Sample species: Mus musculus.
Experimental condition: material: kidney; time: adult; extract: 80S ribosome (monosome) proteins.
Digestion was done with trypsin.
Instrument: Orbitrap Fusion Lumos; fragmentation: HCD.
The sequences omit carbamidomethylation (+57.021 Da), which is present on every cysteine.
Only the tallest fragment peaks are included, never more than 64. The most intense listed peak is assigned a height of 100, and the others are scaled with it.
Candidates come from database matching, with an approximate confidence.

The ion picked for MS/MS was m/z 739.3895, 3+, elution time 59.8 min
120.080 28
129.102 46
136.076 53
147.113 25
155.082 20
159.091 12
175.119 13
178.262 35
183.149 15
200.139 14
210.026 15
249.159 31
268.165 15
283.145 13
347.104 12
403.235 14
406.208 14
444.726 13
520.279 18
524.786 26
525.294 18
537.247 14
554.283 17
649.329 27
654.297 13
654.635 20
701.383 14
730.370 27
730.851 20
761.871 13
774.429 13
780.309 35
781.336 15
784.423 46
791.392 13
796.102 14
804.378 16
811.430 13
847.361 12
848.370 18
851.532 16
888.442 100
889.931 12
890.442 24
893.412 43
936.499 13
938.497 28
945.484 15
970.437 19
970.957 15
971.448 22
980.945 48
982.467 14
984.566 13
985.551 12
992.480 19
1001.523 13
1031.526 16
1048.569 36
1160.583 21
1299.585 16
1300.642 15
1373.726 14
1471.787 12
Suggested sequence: VSGPPPNPPPIDPASLEEFKK (0.90)
Modified residues: none | Calculated monoisotopic mass: 2215.1525 Da | Error: -2.6 ppm | Share of listed intensity explained: 20% | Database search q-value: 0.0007 | From protein: Plasmalemma vesicle-associated protein (Plvap, Q91VC4) | Location: 399-419 | Taxon: Mus musculus
Assignments: [(147.113, "y1"), (1048.569, "y9"), (524.786, "y9^2"), (1373.726, "y12"), (784.423, "y14^2"), (938.497, "y17^2"), (649.329, "b7"), (129.102, "y1-H2O"), (120.080, "imm. F")]